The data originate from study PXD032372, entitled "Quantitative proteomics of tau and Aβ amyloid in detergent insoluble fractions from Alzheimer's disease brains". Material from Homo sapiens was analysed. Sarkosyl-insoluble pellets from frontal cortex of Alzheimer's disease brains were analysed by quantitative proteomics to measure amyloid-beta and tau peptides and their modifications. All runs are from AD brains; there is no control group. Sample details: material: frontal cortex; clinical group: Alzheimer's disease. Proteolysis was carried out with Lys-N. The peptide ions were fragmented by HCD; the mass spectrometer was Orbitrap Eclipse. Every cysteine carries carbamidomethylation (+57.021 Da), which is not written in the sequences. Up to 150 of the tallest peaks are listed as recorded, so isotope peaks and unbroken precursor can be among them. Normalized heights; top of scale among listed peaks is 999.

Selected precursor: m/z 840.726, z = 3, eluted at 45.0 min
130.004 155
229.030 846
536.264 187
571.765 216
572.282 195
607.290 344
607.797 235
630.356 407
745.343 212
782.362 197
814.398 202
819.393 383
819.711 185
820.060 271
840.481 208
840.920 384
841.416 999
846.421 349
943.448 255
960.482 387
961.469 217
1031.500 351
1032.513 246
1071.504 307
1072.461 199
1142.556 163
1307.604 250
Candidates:
1. KEEREAEAQAAM(+15.99)EANSEGSLTRP 90%
Mods: oxidation on M12
Molecular formula: C100H166N32O42S
Share of listed intensity explained: 48%
Organism: Homo sapiens
Observed mass: 2519.156 Da
Matched peaks: {"536.264": "b9^2", "571.765": "b10^2", "607.290": "b11^2", "607.797": "b11^2 13C", "630.356": "y6", "745.343": "b13^2", "819.393": "precursor-CH4SO^3", "846.421": "y8", "943.448": "b8", "960.482": "y9", "1031.500": "y10", "1071.504": "b9", "1142.556": "b10", "1307.604": "y12"}